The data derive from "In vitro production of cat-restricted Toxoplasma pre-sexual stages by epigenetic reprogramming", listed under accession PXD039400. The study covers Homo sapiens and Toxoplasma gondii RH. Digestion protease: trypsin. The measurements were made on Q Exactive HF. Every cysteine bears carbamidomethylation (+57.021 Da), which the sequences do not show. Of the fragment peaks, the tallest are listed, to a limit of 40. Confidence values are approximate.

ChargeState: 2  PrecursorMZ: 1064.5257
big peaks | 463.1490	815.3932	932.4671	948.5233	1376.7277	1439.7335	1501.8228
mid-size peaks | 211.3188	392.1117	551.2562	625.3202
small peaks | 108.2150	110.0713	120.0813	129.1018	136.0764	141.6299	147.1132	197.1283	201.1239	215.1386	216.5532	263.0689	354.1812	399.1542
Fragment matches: 147.1132 -> y1 +K | 625.3202 -> y5 | 1439.7335 -> y12 | 263.0689 -> b2 +DM(+15.99) | 392.1117 -> b3 +E | 463.1490 -> b4 +A | 129.1018 -> y1-H2O | 399.1542 -> b4-CH4SO | 136.0764 -> immonium Y
Proposed peptide: DM(+15.99)EALLPLMNM(+15.99)VIYSIDK (tentative, 55%) / DM(+15.99)EALLPLM(+15.99)NMVIYSIDK (speculative, 35%)
Protein match: PAT complex subunit CCDC47 (CCDC47, Q96A33)
Position in protein: 375-392
Organism: Homo sapiens
Measured neutral mass: 2127.037 Da